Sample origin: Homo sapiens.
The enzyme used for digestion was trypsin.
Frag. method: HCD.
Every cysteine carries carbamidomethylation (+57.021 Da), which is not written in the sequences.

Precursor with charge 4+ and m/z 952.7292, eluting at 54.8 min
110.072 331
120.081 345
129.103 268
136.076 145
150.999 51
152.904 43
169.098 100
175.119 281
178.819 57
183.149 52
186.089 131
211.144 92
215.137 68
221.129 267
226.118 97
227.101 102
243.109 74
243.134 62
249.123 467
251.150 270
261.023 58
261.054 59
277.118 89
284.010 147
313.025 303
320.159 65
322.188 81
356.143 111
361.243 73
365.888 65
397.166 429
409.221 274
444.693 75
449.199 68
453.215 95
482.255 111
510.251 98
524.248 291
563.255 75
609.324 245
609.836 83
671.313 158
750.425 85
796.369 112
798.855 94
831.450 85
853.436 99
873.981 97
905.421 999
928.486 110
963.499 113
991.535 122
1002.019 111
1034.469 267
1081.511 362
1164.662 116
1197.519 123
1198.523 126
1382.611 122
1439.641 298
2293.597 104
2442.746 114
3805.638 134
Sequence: MQHITGLTVKTAELLQVANYGVGGQYEPHFDFSR at M+1 (0.85); alternatively none of these (0.15)
Intensity explained: 55%
Bond coverage: 11 of 33
Organism: Homo sapiens
Annotated peaks:
110.072 → Imm-H
120.081 → Imm-F
136.076 → Imm-Y
175.119 → y(1)
186.089 → int AN
215.137 → int IT
227.101 → int EP
243.109 → int GGQ
243.134 → int EL
251.150 → int HI
320.159 → int YGV
397.166 → b(3)
409.221 → y(3)
453.215 → y(7)++
482.255 → b(9)-H2O++
510.251 → b(4)
524.248 → y(4)
671.313 → y(5)
853.436 → y(31)++++
873.981 → b(16)-H2O++
905.421 → y(7)
963.499 → b(9)-H2O
1034.469 → y(8)
1197.519 → y(9)
1198.523 → y(9) M+1
1382.611 → y(11)
1439.641 → y(12)